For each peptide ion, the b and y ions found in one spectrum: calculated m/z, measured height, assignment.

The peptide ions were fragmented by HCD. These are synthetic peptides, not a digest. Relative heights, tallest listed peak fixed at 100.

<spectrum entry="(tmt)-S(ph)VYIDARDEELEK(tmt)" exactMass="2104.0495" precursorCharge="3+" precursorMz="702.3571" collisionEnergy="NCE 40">
<mzs>376.276 397.169 505.318 574.311 609.830 618.402 659.300 667.344 723.885 747.445 772.384 805.417 854.951 876.488 887.411 991.515</mzs>
<intensities>50.00 10.00 22.00 3.00 100.00 18.99 6.00 3.00 2.00 9.00 3.00 3.00 3.00 7.00 6.00 7.00</intensities>
<annotation>"y1+" "b1+" "y2+" "y7++" "y8++" "y3+" "b3+" "y9++" "y10++" "y4+" "b4+" "y11++" "y12++" "y5+" "b5+" "y6+"</annotation>
</spectrum>

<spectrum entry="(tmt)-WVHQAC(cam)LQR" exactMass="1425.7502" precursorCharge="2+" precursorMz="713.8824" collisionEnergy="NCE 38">
<mzs>175.119 303.178 390.721 416.250 426.240 456.727 506.255 515.318 562.797 576.292 626.827 647.329 652.377 775.388 780.435 851.473 912.447 1011.503 1124.587</mzs>
<intensities>66.02 8.00 38.99 100.00 35.01 8.00 33.01 56.98 4.00 9.00 7.00 21.00 39.99 32.01 22.00 10.00 68.99 52.98 7.00</intensities>
<annotation>"y1+" "y2+" "b4++" "b1+" "b5++" "y7++" "b6++" "b2+" "b7++" "y4+" "b8++" "y5+" "b3+" "y6+" "b4+" "b5+" "y7+" "b6+" "b7+"</annotation>
</spectrum>

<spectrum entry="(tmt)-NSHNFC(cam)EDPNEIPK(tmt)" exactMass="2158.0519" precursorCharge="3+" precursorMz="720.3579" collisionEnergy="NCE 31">
<mzs>237.168 284.656 341.677 344.213 376.276 415.211 431.245 463.779 473.328 495.227 559.748 568.304 586.413 617.261 665.788 682.347 722.809 787.331 829.415 843.873 926.551 989.446 1041.578 1118.489 1170.620 1233.516</mzs>
<intensities>4.00 2.00 13.00 1.00 7.00 8.00 2.00 4.00 100.00 7.00 6.00 8.00 11.00 41.99 3.00 8.00 11.00 27.00 7.00 4.00 18.01 3.00 3.00 6.00 2.00 27.00</intensities>
<annotation>"y2++" "b3++" "b4++" "b1+" "y1+" "b5++" "b2+" "y6++" "y2+" "b6++" "b7++" "b3+" "y3+" "b8++" "b9++" "b4+" "b10++" "b11++" "b5+" "b12++" "y6+" "b6+" "y7+" "b7+" "y8+" "b8+"</annotation>
</spectrum>

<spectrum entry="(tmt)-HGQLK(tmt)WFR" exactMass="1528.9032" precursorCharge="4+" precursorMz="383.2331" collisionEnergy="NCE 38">
<mzs>175.119 184.118 212.629 276.658 322.187 341.555 367.229 424.251 433.266 489.808 508.267 511.829 552.309 553.837 582.348 665.393</mzs>
<intensities>42.99 100.00 8.00 21.00 23.00 3.00 34.01 27.00 43.99 28.00 29.00 6.00 22.00 4.00 9.00 2.00</intensities>
<annotation>"y1+" "b1++" "b2++" "b3++" "y2+" "b5+++" "b1+" "b2+" "y4++" "y5++" "y3+" "b5++" "b3+" "y6++" "y7++" "b4+"</annotation>
</spectrum>

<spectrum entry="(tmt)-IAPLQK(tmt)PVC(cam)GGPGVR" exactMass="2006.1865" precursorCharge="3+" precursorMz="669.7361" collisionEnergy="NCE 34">
<mzs>175.119 274.187 331.209 343.254 414.291 428.262 449.732 485.283 511.344 542.305 555.376 603.902 624.428 628.361 653.437 692.390 702.335 733.452 748.932 752.487 761.963 790.473 797.458 801.404 832.977 839.000 867.510 898.456 917.045 1109.745 1255.714 1383.773 1496.857 1593.910 1664.947</mzs>
<intensities>43.99 1.00 1.00 75.00 74.02 10.00 1.00 6.00 4.00 14.00 60.01 3.00 14.00 12.00 10.00 11.00 18.99 6.00 6.00 14.00 7.00 25.00 72.02 8.00 50.00 1.00 14.00 100.00 10.00 1.00 9.00 4.00 3.00 4.00 1.00</intensities>
<annotation>"y1+" "y2+" "y3+" "b1+" "b2+" "y4+" "y9++" "y5+" "b3+" "y6+" "b6++" "b7++" "b4+" "y10++" "b8++" "y11++" "y7+" "b9++" "y12++" "b5+" "b10++" "b11++" "y13++" "y8+" "y14++" "b12++" "b13++" "y9+" "b14++" "b6+" "y10+" "y11+" "y12+" "y13+" "y14+"</annotation>
</spectrum>

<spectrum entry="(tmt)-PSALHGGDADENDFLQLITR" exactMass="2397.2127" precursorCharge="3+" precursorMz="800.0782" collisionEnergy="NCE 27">
<mzs>175.119 276.167 368.221 389.251 396.732 425.243 482.756 502.335 518.275 575.788 598.376 630.393 640.309 697.331 735.435 743.477 754.844 828.379 832.400 884.921 890.546 948.950 1005.573 1062.034 1363.685</mzs>
<intensities>11.00 23.00 29.00 22.00 26.00 13.00 56.98 17.00 50.00 100.00 32.01 31.01 52.98 34.01 26.00 23.00 75.00 38.99 11.00 27.00 26.00 36.01 25.00 9.00 12.00</intensities>
<annotation>"y1+" "y2+" "b5++" "y3+" "b6++" "b7++" "b8++" "y4+" "b9++" "b10++" "b4+" "y5+" "b11++" "b12++" "b5+" "y6+" "b13++" "b14++" "y15++" "b15++" "y7+" "b16++" "y8+" "b18++" "y11+"</annotation>
</spectrum>

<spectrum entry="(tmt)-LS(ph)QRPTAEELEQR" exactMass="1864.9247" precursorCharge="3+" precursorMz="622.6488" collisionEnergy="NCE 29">
<mzs>175.119 303.178 343.254 397.710 432.220 510.253 532.279 536.767 545.304 596.800 614.818 661.321 674.347 678.847 717.863 782.385 803.389 874.427 975.474 1072.527</mzs>
<intensities>31.01 100.00 9.00 66.02 3.00 11.00 4.00 5.00 16.00 4.00 12.00 12.00 12.00 62.01 9.00 20.00 5.00 8.00 3.00 50.00</intensities>
<annotation>"y1+" "y2+" "b1+" "b4++" "y3+" "b2+" "b7++" "y9++" "y4+" "b8++" "y10++" "b9++" "y5+" "y11++" "b10++" "b11++" "y6+" "y7+" "y8+" "y9+"</annotation>
</spectrum>

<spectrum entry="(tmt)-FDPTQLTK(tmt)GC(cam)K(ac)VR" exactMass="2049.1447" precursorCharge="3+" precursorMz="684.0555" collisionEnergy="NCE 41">
<mzs>175.119 274.187 377.239 444.293 492.266 509.805 560.329 589.318 604.324 616.871 661.345 680.900 690.366 695.411 723.922 731.424 779.951 803.937 818.425 837.464 1018.603 1032.556 1119.651 1232.735 1360.793 1461.841</mzs>
<intensities>56.98 2.00 18.01 3.00 100.00 4.00 4.00 5.00 3.00 3.00 12.00 4.00 7.00 3.00 2.00 3.00 39.99 3.00 8.00 3.00 4.00 2.00 5.00 4.00 2.00 2.00</intensities>
<annotation>"y1+" "y2+" "b1+" "y3+" "b2+" "y6++" "y7++" "b3+" "y4+" "y8++" "y5+" "y9++" "b4+" "b8++" "b9++" "y10++" "y11++" "b10++" "b5+" "y12++" "y6+" "b7+" "y7+" "y8+" "y9+" "y10+"</annotation>
</spectrum>

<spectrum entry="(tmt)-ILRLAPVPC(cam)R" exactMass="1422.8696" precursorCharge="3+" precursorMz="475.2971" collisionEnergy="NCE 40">
<mzs>175.119 216.605 306.723 314.665 335.150 343.254 363.265 398.784 432.202 447.310 456.338 484.777 496.845 531.271 541.319 545.371 612.439 625.386 628.324 699.361 725.523 796.561 812.445 893.613 992.682</mzs>
<intensities>73.00 6.00 68.02 3.00 6.00 52.00 11.00 54.00 89.99 47.00 30.00 2.00 47.00 15.00 7.00 3.00 4.00 7.00 100.00 33.01 2.00 5.00 28.00 2.00 3.00</intensities>
<annotation>"y1+" "y3++" "b3++" "y5++" "y2+" "b1+" "b4++" "b5++" "y3+" "b6++" "b2+" "y8++" "b7++" "y4+" "y9++" "b8++" "b3+" "b9++" "y5+" "y6+" "b4+" "b5+" "y7+" "b6+" "b7+"</annotation>
</spectrum>

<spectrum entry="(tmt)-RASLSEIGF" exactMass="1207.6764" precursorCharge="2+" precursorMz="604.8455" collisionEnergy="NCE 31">
<mzs>166.086 223.108 329.216 336.192 372.732 386.271 437.253 457.308 493.795 522.306 657.424 744.457 873.499 986.583 1043.605</mzs>
<intensities>17.00 24.00 2.00 3.00 5.00 2.00 100.00 1.00 46.00 46.00 4.00 5.00 66.02 17.00 13.00</intensities>
<annotation>"y1+" "y2+" "b4++" "y3+" "b5++" "b1+" "b6++" "b2+" "b7++" "b8++" "b4+" "b5+" "b6+" "b7+" "b8+"</annotation>
</spectrum>